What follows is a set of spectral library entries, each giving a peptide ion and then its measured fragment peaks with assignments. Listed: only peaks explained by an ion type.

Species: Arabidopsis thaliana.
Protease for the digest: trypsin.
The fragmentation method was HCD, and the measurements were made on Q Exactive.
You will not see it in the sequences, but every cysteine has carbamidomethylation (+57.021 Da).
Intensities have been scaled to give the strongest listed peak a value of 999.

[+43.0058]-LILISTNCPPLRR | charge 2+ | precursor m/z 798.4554
129.102	254	a1
157.097	351	b1
175.119	397	y1
216.098	50	int(TN)
227.175	159	int(IL)
270.181	999	b2
383.265	375	b3
550.790	48	y9^2
607.328	155	y10^2
621.384	184	y5-NH3
638.412	63	y5
663.869	69	y11^2
720.412	94	y12^2
789.447	64	parent-H2O^2
789.945	496	parent-NH3^2
1083.543	257	y9-NH3
1100.564	144	y9
1196.630	255	y10-NH3
1309.707	68	y11-NH3
1421.793	82	b12
P(correct): 0.90